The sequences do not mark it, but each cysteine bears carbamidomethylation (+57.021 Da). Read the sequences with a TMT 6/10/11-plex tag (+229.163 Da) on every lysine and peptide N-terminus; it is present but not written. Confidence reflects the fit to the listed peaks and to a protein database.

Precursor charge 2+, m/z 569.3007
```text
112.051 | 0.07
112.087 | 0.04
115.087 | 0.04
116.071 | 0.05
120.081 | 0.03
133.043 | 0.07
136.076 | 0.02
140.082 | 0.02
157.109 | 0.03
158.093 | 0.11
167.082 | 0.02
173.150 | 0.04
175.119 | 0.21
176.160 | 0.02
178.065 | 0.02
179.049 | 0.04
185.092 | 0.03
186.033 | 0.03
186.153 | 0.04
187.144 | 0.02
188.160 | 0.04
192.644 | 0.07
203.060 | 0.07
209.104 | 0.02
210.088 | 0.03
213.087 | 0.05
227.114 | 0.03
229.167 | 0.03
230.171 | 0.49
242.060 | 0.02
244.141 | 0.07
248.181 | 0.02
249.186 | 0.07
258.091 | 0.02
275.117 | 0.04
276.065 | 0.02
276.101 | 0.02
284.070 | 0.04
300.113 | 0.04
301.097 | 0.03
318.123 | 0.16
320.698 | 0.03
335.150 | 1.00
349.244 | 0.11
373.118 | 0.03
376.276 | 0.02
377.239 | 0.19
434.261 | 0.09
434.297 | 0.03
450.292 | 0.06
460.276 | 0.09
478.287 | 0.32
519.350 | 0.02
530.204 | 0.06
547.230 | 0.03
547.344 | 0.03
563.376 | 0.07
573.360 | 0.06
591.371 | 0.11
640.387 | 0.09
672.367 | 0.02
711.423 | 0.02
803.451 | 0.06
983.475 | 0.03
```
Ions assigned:
- 175.119: y1 +R
- 335.150: y2 +C
- 547.230: y4 +PD
- 377.239: b1 +F
- 478.287: b2 +T
- 591.371: b3 +I
- 803.451: b5 +PD
- 157.109: y1-H2O
- 158.093: y1-NH3
- 318.123: y2-NH3
- 530.204: y4-NH3
- 460.276: b2-H2O
- 573.360: b3-H2O
- 349.244: a1
- 450.292: a2
- 563.376: a3
- 185.092: int PD-CO
- 213.087: int PD
- 276.065: int DC
- 373.118: int PDC
- 112.087: imm. R-NH3
- 120.081: imm. F
- 133.043: imm. C(cam)
- 230.171: cleaved tag
Suggested sequence: FTIPDCR [95%]
Modified residues: only the fixed ones
Chemical formula: C47[13C]4H81N12[15N]O14S
Calculated mass: 1136.5851 Da
Cleavages seen: 5 of 6
Taxon: Emiliania huxleyi
Measured neutral mass: 1136.587 Da

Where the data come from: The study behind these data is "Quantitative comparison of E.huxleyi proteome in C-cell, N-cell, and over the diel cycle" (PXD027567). Sample from Emiliania huxleyi. The protein sample was treated with trypsin for digestion. The instrument was Q Exactive HF, and the fragmentation method was HCD.